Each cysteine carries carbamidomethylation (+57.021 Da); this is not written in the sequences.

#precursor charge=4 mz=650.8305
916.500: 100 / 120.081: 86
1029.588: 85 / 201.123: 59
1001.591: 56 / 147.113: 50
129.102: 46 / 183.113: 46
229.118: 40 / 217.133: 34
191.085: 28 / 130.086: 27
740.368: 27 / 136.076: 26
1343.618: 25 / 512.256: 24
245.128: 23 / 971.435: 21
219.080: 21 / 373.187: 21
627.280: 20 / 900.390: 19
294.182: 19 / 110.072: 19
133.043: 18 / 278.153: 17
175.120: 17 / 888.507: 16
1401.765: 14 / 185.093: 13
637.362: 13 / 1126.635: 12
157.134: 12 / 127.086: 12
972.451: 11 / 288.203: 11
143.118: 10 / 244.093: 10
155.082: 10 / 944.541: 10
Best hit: LDPSEIVRPHIPFQACLDSFMK - very likely, 90%
Elemental formula: C117H182N30O33S2
Calculated monoisotopic mass: 2599.2927 Da
Precursor error: +0.1 ppm
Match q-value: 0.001
Observed mass: 2599.293 Da
Assignments: y1 (147.113), y2 (278.153), y4 (512.256), y5 (627.280), y6 (740.368), y7 (900.390), y8 (971.435), y11 (1343.618), b2 (229.118), y1-H2O (129.102), y1-NH3 (130.086), a2 (201.123), PFQ internal (373.187), immonium H (110.072), immonium F (120.081), immonium C(cam) (133.043)

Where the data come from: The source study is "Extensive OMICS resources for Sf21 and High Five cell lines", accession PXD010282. Organisms in this study: Spodoptera frugiperda and Trichoplusia ni. Protease for the digest: trypsin. Where isotope peaks gave a fragment's charge, it was converted to its singly charged m/z.